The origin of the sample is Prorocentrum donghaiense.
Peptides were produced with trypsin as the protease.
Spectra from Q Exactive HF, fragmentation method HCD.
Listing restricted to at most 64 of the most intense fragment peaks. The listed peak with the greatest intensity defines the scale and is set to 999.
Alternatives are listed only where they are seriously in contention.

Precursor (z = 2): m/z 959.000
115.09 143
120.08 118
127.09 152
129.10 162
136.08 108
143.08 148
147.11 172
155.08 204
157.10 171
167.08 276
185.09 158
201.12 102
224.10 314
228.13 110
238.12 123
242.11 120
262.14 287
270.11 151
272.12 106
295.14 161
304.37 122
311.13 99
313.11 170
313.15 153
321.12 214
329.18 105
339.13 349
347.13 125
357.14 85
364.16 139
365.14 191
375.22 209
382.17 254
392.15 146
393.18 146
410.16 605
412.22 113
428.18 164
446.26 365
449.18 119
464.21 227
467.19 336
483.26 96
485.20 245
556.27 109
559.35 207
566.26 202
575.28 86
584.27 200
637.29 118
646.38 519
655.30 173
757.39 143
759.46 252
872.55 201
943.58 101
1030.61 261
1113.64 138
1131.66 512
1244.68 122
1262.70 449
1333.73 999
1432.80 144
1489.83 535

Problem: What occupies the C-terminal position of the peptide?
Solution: K, lysine.

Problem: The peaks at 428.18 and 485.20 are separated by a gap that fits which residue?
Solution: A difference of 57.02 is observed; it matches glycine (G), residue mass 57.02.

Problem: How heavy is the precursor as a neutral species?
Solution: That works out to 1915.985 Da: (m/z − 1.00728) × 2.

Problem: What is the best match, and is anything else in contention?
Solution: DGPSAGVAMTSALLSLALDK, probability 99%

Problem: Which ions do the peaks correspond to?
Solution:
127.09 → internal GP-CO
129.10 → y1-H2O
147.11 → y1
155.08 → internal GP
157.10 → internal GV
167.08 → internal PS-H2O
185.09 → internal PS
201.12 → internal LS
228.13 → internal AGV
242.11 → a3
262.14 → y2
270.11 → b3
313.15 → internal GPSA
339.13 → b4-H2O
357.14 → b4
375.22 → y3
410.16 → b5-H2O
412.22 → internal PSAGV
428.18 → b5
446.26 → y4
467.19 → b6-H2O
483.26 → internal PSAGVA
485.20 → b6
556.27 → a7
559.35 → y5
566.26 → b7-H2O
584.27 → b7
637.29 → b8-H2O
646.38 → y6
655.30 → b8
759.46 → y7
943.58 → y9
1030.61 → y10
1131.66 → y11
1262.70 → y12
1333.73 → y13
1432.80 → y14
1489.83 → y15

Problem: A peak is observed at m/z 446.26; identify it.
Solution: The ion at m/z 446.26 is y4, corresponding to the last 4 residues (ALDK), charge 1+.